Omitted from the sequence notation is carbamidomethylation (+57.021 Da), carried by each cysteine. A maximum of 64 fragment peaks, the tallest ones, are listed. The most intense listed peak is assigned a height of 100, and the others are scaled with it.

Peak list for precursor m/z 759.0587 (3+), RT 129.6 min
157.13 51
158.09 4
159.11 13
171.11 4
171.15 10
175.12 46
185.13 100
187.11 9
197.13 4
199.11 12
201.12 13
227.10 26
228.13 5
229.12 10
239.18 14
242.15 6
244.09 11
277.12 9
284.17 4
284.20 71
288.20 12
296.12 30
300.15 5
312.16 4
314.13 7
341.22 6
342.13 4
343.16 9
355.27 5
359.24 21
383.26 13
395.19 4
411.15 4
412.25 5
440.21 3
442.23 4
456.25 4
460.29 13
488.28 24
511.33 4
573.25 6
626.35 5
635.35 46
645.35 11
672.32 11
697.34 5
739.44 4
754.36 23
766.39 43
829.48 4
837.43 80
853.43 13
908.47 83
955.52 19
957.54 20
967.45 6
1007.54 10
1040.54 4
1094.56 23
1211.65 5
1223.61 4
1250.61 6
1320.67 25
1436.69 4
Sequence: ALVVGADLTDPESVAAMFEAIR (high)
PTMs: none
Monoisotopic mass: 2274.1566 Da
Intensity explained: 81%
Backbone bonds with an ion: 18 of 21
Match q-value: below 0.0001
Order not shown by the fragments: A1-L2, G5-A6, T9-D10
Peak identities:
- 157.13: a(2)
- 158.09: y(1)-NH3
- 159.11: internal SV-CO
- 171.11: internal VA
- 175.12: y(1)
- 185.13: b(2)
- 187.11: internal SV
- 199.11: internal PE-CO
- 201.12: internal DL-CO
- 227.10: internal PE
- 228.13: internal VGA
- 229.12: internal DL
- 242.15: internal VAA
- 244.09: internal GAD
- 277.12: internal FE
- 284.20: b(3)
- 288.20: y(2)
- 296.12: internal TDP-H2O
- 300.15: internal ADL
- 314.13: internal TDP
- 342.13: internal DPE
- 343.16: internal VGAD
- 355.27: a(4)
- 359.24: y(3)
- 383.26: b(4)
- 488.28: y(4)
- 511.33: b(6)
- 626.35: b(7)
- 635.35: y(5)
- 739.44: b(8)
- 766.39: y(6)
- 837.43: y(7)
- 908.47: y(8)
- 955.52: b(10)
- 1007.54: y(9)
- 1094.56: y(10)
- 1223.61: y(11)
- 1320.67: y(12)

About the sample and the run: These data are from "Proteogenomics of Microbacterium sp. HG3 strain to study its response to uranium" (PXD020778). The sample comes from Microbacterium sp. Sample conditions: strain: HG3. Proteolytic enzyme: trypsin. The mass spectrometer used for acquisition was Q Exactive HF.